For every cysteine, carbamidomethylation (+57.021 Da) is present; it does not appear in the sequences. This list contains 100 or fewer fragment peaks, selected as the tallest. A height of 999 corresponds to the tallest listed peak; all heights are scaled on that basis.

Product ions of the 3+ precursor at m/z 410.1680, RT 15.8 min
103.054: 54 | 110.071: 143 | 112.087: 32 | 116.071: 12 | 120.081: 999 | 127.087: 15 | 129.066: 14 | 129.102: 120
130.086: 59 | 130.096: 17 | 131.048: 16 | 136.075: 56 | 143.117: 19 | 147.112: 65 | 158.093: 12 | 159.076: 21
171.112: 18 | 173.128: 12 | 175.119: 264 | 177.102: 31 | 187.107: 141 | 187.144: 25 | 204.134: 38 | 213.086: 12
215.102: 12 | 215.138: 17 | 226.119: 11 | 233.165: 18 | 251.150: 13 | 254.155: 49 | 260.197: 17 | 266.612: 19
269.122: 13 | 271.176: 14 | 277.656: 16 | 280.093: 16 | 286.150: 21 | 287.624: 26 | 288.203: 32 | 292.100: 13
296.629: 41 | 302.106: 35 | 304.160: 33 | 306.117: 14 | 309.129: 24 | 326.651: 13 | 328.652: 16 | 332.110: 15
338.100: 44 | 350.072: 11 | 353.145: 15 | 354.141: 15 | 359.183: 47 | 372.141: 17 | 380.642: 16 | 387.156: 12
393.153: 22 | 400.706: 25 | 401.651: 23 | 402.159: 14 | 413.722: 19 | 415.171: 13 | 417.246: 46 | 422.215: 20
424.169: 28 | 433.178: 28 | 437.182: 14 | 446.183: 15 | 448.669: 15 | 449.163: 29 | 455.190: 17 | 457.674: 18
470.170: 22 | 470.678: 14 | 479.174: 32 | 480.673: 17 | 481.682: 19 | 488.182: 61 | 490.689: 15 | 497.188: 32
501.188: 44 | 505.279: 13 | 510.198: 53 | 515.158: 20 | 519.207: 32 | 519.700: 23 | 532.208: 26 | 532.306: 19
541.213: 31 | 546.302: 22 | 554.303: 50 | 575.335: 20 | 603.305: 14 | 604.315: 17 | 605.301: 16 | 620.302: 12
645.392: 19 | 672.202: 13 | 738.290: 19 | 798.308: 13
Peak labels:
175.12: y1+
304.16: y2+
417.25: y3+
554.30: y4+
277.66: y4++
354.14: y5++
455.19: y7++
541.21: y9++
158.09: y1-NH3+
286.15: y2-H2O+
446.18: y7-H2O++
532.21: y9-H2O++
177.10: a2+
251.15: internal HI
110.07: imm. H
112.09: imm. R-NH3
120.08: imm. F
What it could be:
#1 FGDTTDHIER + a calcium ion in place of two protons (+37.947 Da) (site open) - high, 90%
Protein's organism: Salmo salar; Measured neutral mass: 1227.482 Da

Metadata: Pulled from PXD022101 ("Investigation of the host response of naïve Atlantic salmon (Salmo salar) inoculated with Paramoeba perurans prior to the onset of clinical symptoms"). Taxon: Salmo salar. Experimental condition: material: blood serum. The digestion used trypsin. Acquisition details: instrument Q Exactive, fragmentation HCD.